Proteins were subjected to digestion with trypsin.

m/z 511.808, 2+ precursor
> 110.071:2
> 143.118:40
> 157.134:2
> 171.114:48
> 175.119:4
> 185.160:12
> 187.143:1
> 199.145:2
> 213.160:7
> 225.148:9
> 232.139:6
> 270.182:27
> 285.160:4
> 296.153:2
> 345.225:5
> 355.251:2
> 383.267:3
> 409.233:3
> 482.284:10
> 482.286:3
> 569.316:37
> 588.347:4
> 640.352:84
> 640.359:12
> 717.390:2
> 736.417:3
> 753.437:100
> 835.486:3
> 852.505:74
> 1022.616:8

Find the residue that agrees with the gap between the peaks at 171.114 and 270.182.
The difference is 99.068, which corresponds to valine (V), residue mass 99.068.

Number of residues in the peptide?
Residues: 10.

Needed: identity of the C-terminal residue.
Arginine (R)

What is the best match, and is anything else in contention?
AVVLASHLGR, probability 90%; alternatively IGVLTLHNR, probability 5%
The evidence is split between these peptides.

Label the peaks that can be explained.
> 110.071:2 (imm(H))
> 143.118:40 (a2)
> 157.134:2 (?)
> 171.114:48 (b2)
> 175.119:4 (y1)
> 185.160:12 (?)
> 187.143:1 (?)
> 199.145:2 (int. VV)
> 213.160:7 (int. VL)
> 225.148:9 (?)
> 232.139:6 (y2)
> 270.182:27 (b3)
> 285.160:4 (y5++)
> 296.153:2 (?)
> 345.225:5 (y3)
> 355.251:2 (?)
> 383.267:3 (b4)
> 409.233:3 (?)
> 482.284:10 (y4)
> 482.286:3 (?)
> 569.316:37 (y5)
> 588.347:4 (?)
> 640.352:84 (y6)
> 640.359:12 (?)
> 717.390:2 (?)
> 736.417:3 (y7-NH3)
> 753.437:100 (y7)
> 835.486:3 (y8-NH3)
> 852.505:74 (y8)
> 1022.616:8 (p)

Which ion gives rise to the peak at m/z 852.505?
The ion observed at m/z 852.505 is y8. It represents the last 8 residues (VLASHLGR), charge 1+.

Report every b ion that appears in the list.
b2, b3 and b4.